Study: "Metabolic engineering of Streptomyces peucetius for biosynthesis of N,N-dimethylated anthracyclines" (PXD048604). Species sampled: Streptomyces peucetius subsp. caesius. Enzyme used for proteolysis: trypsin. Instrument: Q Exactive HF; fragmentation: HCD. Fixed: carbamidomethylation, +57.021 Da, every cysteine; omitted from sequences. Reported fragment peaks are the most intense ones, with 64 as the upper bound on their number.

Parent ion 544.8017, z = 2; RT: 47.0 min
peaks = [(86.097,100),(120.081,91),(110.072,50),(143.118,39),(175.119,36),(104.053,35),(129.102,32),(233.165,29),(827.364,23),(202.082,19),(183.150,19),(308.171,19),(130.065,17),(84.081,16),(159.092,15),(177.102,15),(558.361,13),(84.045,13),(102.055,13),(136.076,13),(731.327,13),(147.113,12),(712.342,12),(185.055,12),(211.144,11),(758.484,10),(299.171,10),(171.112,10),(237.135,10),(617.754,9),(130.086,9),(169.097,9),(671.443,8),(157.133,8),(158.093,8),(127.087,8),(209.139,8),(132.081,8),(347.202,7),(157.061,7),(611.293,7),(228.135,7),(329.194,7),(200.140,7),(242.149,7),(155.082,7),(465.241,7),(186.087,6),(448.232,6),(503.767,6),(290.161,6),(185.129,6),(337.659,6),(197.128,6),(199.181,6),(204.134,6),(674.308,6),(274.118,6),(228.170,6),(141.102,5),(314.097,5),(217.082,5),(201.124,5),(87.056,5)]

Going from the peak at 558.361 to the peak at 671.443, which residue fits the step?
Peak-to-peak difference 113.082; matches leucine or isoleucine (L/I), residue mass 113.084.

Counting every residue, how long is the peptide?
Residue count: 10.

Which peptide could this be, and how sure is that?
1. SNESLANLLK (near certain, 99%)

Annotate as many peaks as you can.
84.045: imm(E-H2O) | 84.081: imm(K-NH3) | 86.097: imm(L/I) | 87.056: imm(N) | 102.055: imm(E) | 129.102: y1-H2O | 130.086: y1-NH3 | 147.113: y1 | 185.055: b2-NH3 | 202.082: b2 | 299.171: internal LAN | 314.097: b3-NH3 | 558.361: y5 | 671.443: y6 | 758.484: y7
Likely also present: FLDTYWSR, 2+, precursor 544.26. Ions: 175.119: y1 | 448.232: y3 | 611.293: y4 | 712.342: y5 | 827.364: y6